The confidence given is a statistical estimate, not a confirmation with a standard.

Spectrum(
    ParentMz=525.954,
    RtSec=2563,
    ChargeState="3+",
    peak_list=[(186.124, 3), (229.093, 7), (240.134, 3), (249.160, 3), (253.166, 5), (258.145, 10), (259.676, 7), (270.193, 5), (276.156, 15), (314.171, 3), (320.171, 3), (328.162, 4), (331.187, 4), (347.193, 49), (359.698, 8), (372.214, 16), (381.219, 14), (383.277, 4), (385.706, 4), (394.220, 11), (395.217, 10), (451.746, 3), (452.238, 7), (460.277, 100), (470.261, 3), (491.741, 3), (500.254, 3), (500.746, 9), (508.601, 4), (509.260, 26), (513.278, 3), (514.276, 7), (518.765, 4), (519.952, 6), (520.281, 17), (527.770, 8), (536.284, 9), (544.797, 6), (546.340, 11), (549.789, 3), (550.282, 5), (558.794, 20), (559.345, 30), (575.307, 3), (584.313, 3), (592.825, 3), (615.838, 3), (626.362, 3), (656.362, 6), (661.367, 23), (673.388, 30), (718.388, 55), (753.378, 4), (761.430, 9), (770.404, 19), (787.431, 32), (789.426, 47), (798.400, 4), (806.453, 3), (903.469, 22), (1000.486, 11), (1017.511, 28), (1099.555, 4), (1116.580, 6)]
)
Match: LRLYDGANNVIAEK - 99%
Intensity explained: 85%
Backbone bonds with an ion: 11 of 13
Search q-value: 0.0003
Precursor neutral mass: 1574.840 Da
Residues the ladder does not order: L1-R2, E13-K14
Identified fragments: 229.093 internal-NN | 253.166 b2-NH3 | 258.145 y2-H2O | 270.193 b2 | 276.156 y2 | 314.171 internal-IAE | 328.162 internal-NNV | 331.187 b5^2+ | 347.193 y3 | 359.698 b6^2+ | 383.277 b3 | 385.706 y7-NH3^2+ | 394.220 y7^2+ | 395.217 b7^2+ | 452.238 b8^2+ | 460.277 y4 | 500.254 b9-H2O^2+ | 500.746 b9-NH3^2+ | 509.260 b9^2+ | 519.952 precursor-H2O^3+ | 520.281 precursor-NH3^3+ | 546.340 b4 | 549.789 b10-H2O^2+ | 550.282 b10-NH3^2+ | 558.794 b10^2+ | 559.345 y5 | 656.362 y6-NH3 | 661.367 b5 | 673.388 y6 | 718.388 b6 | 761.430 a7 | 770.404 y7-NH3 | 787.431 y7 | 789.426 b7 | 903.469 b8 | 1000.486 b9-NH3 | 1017.511 b9 | 1099.555 b10-NH3 | 1116.580 b10

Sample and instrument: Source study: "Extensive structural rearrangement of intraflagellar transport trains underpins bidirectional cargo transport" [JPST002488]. Sample source (organism): Chlamydomonas reinhardtii. Proteins were subjected to digestion with trypsin. The instrument in this experiment was Orbitrap Eclipse.